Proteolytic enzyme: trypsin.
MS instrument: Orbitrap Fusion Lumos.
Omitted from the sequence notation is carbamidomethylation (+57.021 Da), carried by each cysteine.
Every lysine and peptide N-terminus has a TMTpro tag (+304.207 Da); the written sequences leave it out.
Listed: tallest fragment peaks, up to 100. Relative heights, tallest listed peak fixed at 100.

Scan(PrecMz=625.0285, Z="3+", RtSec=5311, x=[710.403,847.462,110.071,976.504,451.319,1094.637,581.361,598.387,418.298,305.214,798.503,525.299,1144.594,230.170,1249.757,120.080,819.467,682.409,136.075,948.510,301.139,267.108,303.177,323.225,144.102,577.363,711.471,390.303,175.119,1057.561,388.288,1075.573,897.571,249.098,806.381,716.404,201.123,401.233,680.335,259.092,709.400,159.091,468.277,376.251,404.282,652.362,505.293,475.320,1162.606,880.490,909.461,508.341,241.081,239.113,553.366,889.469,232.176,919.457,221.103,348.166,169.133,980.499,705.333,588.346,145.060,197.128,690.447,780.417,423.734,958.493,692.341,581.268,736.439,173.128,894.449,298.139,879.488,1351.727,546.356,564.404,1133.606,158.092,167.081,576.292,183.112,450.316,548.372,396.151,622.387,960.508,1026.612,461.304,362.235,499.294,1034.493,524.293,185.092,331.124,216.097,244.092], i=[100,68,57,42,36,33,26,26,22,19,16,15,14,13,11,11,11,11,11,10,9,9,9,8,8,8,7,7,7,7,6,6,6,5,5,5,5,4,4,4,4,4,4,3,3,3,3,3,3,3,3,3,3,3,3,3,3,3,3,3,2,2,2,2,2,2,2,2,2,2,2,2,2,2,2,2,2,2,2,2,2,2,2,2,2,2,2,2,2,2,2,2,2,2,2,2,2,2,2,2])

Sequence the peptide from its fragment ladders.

The precursor has m/z 625.0285 and charge 3+, which gives a neutral mass of 1872.064 Da.

With water plus a proton (19.018) as the starting point, the y ladder from the C-terminus reads:
y1 451.319: +432.301 = K(+304.21)
y2 598.387: +147.068 = F
y3 711.471: +113.084 = L/I
y4 798.503: +87.032 = S
y5 897.571: +99.068 = V
y6 1026.612: +129.041 = E
Intact peptide (MH+) less the final y ion: 846.46 = an open gap

b series, N-terminal residue first, counted from a proton (1.007):
b1 418.298: +417.291 = L/I with the terminal +304.21
b2 581.361: +163.063 = Y
b3 710.403: +129.042 = E
b4 847.462: +137.059 = H
b5 976.504: +129.042 = E
b6 1075.573: +99.069 = V
b7 1162.606: +87.033 = S
MH+ less water exceeds the last b ion by 692.45, corresponding to an open gap

The matched peptide reads LYEHEVSLFK and has a calculated mass of 1872.064 Da. The ladders do not distinguish L from I.

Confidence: confident, 99%
Labelled peaks: immonium H 110.071; immonium F 120.080; immonium Y 136.075; internal SL-CO 173.128; internal SL-H2O 183.112; internal SL 201.123; internal EH-CO 239.113; internal EH-H2O 249.098; internal EH 267.108; intact tag 305.214; a_1 390.303; internal EHE 396.151; b_1 418.298; y_1 451.319; y_6-NH3++ 505.293; a_2 553.366; b_2 581.361; y_2 598.387; a_3 682.409; b_3 710.403; y_3 711.471; y_4 798.503; a_4 819.467; b_4 847.462; y_5 897.571; a_5 948.510; b_5-H2O 958.493; b_5 976.504; y_6 1026.612; b_6-H2O 1057.561; b_6 1075.573; b_7-H2O 1144.594; b_7 1162.606